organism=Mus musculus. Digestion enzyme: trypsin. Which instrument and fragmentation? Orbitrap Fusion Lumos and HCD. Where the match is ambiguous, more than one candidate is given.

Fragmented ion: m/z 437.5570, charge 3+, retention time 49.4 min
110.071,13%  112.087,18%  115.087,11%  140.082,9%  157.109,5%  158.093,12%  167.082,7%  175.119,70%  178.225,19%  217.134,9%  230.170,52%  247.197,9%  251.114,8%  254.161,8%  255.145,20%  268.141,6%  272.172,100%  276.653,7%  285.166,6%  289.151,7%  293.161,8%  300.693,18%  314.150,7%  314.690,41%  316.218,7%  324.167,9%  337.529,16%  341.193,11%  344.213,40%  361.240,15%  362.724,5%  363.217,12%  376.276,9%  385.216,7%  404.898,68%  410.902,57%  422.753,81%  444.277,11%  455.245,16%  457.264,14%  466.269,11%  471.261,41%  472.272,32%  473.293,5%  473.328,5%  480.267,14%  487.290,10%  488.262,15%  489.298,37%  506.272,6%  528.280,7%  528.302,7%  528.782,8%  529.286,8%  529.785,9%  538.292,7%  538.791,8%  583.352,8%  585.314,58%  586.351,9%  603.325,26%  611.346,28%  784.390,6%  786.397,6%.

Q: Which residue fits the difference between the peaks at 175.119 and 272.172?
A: The peaks are 97.053 apart, matching proline (P) with residue mass 97.053.

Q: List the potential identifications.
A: [TMT6plex]-NQRPFS[Phospho]PR
Confidence: near certain
Other candidates: none

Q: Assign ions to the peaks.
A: y1 (175.119); y2 (272.172); b1 (344.213); b2 (472.272); b3^2 (314.690); b4^2 (363.217); y1-H2O (157.109); y1-NH3 (158.093); y2-H2O (254.161); y2-NH3 (255.145); y3-H3PO4 (341.193); y4-H3PO4 (488.262); y5-H3PO4 (585.314); y5-H3PO4^2 (293.161); b2-NH3 (455.245); b3-NH3 (611.346); b6-H3PO4^2 (471.261); a1 (316.218); a2 (444.277); prec-H3PO4^3 (404.898); internal-QR (285.166); internal-QRPF (529.286); imm(R-NH3) (112.087); whole tag (230.170)

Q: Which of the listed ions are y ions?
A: y1 and y2.

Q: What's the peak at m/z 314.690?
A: m/z: 314.690 | Ion: b3^2 | Description: the first 3 residues (NQR), charge 2+

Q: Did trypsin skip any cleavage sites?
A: None.